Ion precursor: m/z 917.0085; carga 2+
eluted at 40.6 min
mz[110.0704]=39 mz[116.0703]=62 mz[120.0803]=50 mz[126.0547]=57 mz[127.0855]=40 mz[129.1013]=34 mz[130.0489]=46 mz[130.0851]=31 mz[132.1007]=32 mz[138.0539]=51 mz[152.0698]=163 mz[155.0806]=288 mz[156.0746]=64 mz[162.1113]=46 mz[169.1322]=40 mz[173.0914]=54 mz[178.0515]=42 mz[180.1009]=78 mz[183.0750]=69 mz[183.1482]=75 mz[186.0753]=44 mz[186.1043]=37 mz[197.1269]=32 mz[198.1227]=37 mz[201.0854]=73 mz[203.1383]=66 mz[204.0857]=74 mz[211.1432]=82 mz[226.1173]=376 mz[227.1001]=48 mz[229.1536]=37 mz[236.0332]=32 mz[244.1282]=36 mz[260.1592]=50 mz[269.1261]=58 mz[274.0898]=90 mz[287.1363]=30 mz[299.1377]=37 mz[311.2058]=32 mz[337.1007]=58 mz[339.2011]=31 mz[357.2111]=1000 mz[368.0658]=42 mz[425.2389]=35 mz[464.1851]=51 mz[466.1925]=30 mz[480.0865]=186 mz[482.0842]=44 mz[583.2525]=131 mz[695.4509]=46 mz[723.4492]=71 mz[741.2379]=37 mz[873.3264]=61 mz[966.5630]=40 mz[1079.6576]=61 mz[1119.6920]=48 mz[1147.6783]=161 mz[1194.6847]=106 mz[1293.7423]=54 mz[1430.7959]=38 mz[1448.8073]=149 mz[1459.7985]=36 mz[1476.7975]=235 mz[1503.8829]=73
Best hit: EAEPLVDIRVTGPVPGAL [99%]
Modifications: none
Elemental formula: C82H137N21O26
Monoisotopic mass: 1832.0044 Da
Precursor mass error: -1.0 ppm
Matched intensity: 46%
Bonds covered: 10 of 17
From protein: Multimerin-2 (MMRN2, Q9H8L6)
Protein positions: 798-815
Species: Homo sapiens
Residues whose order the peaks leave open: E1-A2, P4-L5, R9-V14
Ion assignments: y1 = 132.1007; y2 = 203.1383; y3 = 260.1592; y4 = 357.2111; y10 = 966.5630; y11 = 1079.6576; y12 = 1194.6847; y13 = 1293.7423; y15 = 1503.8829; b2 = 201.0854; b14 = 1476.7975; y4-H2O = 339.2011; b2-H2O = 183.0750; a2 = 173.0914; a14 = 1448.8073; internal-PGA = 226.1173; internal-PLVD = 425.2389

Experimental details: Source species: Homo sapiens. The data were collected using HCD fragmentation.